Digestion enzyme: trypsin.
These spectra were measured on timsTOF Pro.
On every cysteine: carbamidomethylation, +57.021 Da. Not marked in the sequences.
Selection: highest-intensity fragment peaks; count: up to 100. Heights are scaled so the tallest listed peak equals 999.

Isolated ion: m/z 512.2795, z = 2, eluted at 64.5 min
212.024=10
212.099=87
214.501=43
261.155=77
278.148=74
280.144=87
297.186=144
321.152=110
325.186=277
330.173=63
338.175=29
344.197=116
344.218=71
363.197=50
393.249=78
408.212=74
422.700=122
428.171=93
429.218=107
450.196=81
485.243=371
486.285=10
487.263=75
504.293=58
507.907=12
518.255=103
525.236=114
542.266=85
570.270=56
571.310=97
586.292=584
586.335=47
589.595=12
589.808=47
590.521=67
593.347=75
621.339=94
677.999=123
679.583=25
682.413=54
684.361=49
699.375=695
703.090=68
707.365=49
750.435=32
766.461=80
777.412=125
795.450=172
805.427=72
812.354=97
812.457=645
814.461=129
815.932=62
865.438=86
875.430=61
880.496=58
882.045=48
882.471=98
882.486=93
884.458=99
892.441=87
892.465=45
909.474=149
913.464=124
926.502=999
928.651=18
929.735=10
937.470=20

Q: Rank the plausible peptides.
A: PNLLTFYR, 99%

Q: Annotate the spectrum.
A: y2 (338.18), y3 (485.24), y4 (586.29), y5 (699.38), y6 (812.46), y7 (926.50), b2 (212.10), b3 (325.19), y2-NH3 (321.15), y7-NH3 (909.47), a3 (297.19)

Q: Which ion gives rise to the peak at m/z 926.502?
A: The peak at m/z 926.502 is assigned to y7, which represents the last 7 residues (NLLTFYR), charge 1+.

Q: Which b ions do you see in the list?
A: b2 and b3.

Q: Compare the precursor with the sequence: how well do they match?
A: Against the calculated m/z of 512.2847, the error is -10.2 ppm.